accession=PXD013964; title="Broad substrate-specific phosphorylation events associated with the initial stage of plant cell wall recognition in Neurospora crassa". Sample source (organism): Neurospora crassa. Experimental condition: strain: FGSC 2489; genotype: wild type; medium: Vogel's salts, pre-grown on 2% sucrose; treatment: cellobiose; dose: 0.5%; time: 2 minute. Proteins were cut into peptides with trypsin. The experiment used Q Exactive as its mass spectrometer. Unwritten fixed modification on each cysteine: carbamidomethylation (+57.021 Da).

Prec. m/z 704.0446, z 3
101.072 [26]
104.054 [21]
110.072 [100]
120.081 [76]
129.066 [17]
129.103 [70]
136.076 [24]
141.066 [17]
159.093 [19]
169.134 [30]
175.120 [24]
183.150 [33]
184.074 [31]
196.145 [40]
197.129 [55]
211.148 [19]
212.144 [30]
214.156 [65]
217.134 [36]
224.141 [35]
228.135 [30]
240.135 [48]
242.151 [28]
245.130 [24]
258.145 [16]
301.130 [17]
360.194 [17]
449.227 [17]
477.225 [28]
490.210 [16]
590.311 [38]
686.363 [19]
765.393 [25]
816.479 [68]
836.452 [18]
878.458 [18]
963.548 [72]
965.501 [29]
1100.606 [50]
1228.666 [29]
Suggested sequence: QLINAQDVQHFLLLCQR[Methyl] (confidence 0.60)
Fragment ions: 477.225 is y3+; 590.311 is y4+; 816.479 is y6+; 963.548 is y7+; 1100.606 is y8+; 1228.666 is y9+; 878.458 is y14++; 242.151 is b2+; 686.363 is y5-NH3+; 224.141 is b2-H2O+; 765.393 is b7-H2O+; 101.072 is a1+; 214.156 is a2+; 228.135 is int IN; 110.072 is immonium H; 120.081 is immonium F